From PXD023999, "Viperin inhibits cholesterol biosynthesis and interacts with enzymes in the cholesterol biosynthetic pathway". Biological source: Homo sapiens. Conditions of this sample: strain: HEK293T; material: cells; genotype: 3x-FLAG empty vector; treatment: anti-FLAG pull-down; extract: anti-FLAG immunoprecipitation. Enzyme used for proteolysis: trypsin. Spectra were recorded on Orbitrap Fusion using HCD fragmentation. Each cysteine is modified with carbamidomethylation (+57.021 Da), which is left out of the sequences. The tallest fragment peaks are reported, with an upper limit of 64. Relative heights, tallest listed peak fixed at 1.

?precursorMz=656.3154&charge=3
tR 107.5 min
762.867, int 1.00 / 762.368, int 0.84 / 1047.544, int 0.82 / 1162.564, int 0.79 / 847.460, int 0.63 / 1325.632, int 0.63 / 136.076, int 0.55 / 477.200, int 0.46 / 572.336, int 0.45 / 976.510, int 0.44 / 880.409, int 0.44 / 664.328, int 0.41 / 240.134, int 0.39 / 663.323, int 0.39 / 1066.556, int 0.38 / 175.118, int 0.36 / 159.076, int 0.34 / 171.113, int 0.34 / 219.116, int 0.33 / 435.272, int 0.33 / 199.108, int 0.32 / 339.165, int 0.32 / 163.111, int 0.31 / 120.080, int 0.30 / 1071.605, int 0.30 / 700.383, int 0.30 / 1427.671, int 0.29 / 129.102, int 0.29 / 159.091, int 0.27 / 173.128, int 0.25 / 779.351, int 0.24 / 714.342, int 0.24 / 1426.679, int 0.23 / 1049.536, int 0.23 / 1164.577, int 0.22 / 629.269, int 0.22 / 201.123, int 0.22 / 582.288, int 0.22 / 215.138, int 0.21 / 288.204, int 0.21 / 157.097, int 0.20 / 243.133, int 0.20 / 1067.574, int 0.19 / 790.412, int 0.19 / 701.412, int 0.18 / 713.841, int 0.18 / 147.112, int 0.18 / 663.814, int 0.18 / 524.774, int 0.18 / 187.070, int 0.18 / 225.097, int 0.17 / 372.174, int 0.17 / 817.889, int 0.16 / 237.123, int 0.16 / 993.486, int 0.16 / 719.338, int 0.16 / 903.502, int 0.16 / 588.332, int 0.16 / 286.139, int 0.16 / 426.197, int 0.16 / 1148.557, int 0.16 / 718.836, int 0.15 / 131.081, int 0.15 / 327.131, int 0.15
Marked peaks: 120.080 is imm F, 129.102 is internal VG-CO, 131.081 is a(2), 136.076 is imm Y, 157.097 is internal VG, 159.076 is b(2), 171.113 is internal PT-CO, 173.128 is internal TV-CO, 175.118 is y(1), 187.070 is internal GE, 199.108 is internal PT, 201.123 is internal TV, 240.134 is b(3)-H2O, 286.139 is internal VGE, 288.204 is y(2), 426.197 is b(5)-H2O, 435.272 is y(3), 477.200 is internal PTYD, 572.336 is y(4), 663.323 is y(10)²⁺, 700.383 is y(5), 713.841 is y(11)²⁺, 714.342 is y(11)²⁺ 13C, 762.368 is y(12)²⁺, 762.867 is y(12)²⁺ 13C, 817.889 is y(13)-H2O²⁺, 847.460 is y(6), 976.510 is y(7), 1047.544 is y(8), 1162.564 is y(9), 1325.632 is y(10), 1426.679 is y(11), 1427.671 is y(11) 13C
Peptide candidates:
- GTVGEPTYDAEFQHFLR, probability 99%
Modified residues: none | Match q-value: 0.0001 | Organism: Homo sapiens | Order not fixed by the main ion series: G1-T2, V3-E5